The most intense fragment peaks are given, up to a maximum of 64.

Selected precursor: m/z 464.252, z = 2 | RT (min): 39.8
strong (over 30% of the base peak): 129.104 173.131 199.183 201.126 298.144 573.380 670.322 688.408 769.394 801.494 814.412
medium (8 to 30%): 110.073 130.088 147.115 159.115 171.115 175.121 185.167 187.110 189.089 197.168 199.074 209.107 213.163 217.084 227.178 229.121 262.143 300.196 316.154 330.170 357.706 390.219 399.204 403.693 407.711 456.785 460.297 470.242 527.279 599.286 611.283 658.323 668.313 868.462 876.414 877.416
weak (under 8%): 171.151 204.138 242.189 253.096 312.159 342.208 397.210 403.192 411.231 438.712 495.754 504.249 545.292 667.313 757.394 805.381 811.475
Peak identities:
y1 147.115
y2 204.138
y3 390.219
y4 527.279
y5 658.323
y6 757.394
y7 814.412
y7++ 407.711
b2 171.115
y1-H2O 129.104
y1-NH3 130.088
y2-NH3 187.110
a3 242.189
immonium H 110.073
First choice: IGVMHWGK - 90%
PTMs: none | Elemental formula: C43H66N12O9S | Theoretical neutral mass: 926.4796 Da | Matched intensity: 22% | Neutral mass: 926.489 Da | Residues the ladder does not order: none

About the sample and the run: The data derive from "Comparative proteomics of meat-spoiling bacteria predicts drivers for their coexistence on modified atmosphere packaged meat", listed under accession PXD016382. Sample details: material: bacterial cells; medium: meat simulation medium; time: exponential growth phase. The protein sample was treated with trypsin for digestion. Which instrument and fragmentation? Q Exactive HF-X and HCD.